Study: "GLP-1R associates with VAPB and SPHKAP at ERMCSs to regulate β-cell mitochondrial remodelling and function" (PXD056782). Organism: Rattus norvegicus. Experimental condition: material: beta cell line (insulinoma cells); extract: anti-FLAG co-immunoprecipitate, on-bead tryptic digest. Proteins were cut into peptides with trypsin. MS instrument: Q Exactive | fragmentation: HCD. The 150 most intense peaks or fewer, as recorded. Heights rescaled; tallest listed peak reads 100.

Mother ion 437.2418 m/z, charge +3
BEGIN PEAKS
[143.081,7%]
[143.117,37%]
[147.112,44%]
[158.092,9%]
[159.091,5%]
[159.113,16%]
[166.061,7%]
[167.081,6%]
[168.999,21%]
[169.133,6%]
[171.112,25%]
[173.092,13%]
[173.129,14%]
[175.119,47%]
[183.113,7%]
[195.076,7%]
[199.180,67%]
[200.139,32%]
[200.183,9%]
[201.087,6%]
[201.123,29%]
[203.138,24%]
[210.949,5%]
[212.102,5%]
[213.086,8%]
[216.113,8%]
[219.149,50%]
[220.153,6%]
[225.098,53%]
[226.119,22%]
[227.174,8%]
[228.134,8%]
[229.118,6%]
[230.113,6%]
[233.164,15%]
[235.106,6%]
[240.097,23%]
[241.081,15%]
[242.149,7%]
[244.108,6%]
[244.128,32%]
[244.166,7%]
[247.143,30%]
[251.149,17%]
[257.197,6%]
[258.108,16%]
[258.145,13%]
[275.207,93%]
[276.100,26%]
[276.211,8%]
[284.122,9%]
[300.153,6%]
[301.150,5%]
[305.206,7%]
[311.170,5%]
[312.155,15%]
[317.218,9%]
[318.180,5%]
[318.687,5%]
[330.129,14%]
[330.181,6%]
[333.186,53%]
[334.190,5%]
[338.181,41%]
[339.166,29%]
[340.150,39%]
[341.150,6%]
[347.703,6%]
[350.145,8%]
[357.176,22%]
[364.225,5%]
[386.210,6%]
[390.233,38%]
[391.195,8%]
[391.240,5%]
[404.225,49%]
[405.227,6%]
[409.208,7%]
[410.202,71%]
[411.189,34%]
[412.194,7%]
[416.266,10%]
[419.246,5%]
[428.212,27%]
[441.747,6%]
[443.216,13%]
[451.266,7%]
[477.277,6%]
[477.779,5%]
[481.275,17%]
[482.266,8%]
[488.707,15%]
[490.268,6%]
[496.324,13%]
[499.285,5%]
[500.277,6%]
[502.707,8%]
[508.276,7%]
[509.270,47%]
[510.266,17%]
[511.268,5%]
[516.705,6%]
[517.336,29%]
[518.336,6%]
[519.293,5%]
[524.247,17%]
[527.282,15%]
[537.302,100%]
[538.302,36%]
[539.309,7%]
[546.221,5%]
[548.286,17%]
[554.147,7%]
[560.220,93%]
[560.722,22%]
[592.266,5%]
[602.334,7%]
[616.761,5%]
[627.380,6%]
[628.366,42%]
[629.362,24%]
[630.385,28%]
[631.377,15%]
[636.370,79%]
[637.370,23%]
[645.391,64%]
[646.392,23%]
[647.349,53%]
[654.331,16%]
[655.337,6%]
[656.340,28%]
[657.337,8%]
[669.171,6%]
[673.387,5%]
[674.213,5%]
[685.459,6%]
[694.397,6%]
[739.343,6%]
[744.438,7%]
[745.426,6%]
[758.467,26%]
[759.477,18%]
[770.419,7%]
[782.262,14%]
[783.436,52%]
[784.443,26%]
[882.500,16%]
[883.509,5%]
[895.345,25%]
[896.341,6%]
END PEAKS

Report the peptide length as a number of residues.
Length: 11 residues.

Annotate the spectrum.
y(4) 537.302, y(2) 275.207, y(5) 636.370, b(4)-18 410.202, y(6) 783.436, b(5)-18 509.270, y(1) 147.112, b(3)-17 340.150, y(3) 390.233, y(4)+i 538.302, b(4)-17 411.189, b(3)-18 339.166, b(6)-18 656.340, b(4) 428.212, y(6)+i 784.443, y(5)+i 637.370, b(2)-18 240.097, b(3) 357.176, y(7) 882.500, b(2) 258.108, b(5) 527.282, b(2)-17 241.081, internal FDK 391.195, y(2)+i 276.211, b(6)-18+i 657.337, b(4)-17+i 412.194, y(4)+2i 539.309, internal VFDK 490.268, a(2) 230.113, y(2)-18 257.197, y(8)^2 477.277, b(3)-17+i 341.150, internal EVA 300.153, y(8)^2+i 477.779, a(5) 499.285, y(7)+i 883.509, y(5)^2 318.687, y(4)-18 519.293, internal AVF 318.180, y(3)+i 391.240

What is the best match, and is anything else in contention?
QEVAVFVFDKK (99%)